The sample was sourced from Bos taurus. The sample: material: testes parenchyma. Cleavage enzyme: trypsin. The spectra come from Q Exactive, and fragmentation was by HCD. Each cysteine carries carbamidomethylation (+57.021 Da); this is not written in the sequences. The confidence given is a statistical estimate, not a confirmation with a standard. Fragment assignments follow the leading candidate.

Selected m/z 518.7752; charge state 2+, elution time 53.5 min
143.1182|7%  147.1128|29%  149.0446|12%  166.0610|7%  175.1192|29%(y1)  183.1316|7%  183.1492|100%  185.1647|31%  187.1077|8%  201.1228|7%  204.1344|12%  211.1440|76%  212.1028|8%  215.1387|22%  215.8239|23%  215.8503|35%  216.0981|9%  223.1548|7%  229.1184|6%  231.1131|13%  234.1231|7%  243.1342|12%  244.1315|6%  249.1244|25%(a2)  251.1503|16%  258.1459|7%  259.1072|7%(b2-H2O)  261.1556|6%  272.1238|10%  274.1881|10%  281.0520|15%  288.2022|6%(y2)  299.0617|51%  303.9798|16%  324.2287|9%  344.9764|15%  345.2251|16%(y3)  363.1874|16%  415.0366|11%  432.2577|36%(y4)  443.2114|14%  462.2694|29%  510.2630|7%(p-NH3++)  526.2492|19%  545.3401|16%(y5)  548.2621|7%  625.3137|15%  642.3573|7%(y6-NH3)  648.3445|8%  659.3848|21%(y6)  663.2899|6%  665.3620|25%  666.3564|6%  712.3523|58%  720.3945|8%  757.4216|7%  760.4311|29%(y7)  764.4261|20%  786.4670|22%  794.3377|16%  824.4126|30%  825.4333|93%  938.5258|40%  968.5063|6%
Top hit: EFTNLSGIR (very strong)
Error: +0.9 ppm
Explained intensity: 16%
Backbone bonds with an ion: 7 of 8
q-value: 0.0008
Protein: Ubiquitin carboxyl-terminal hydrolase 40 (USP40, A0A3Q1LLS6)
Species: Bos taurus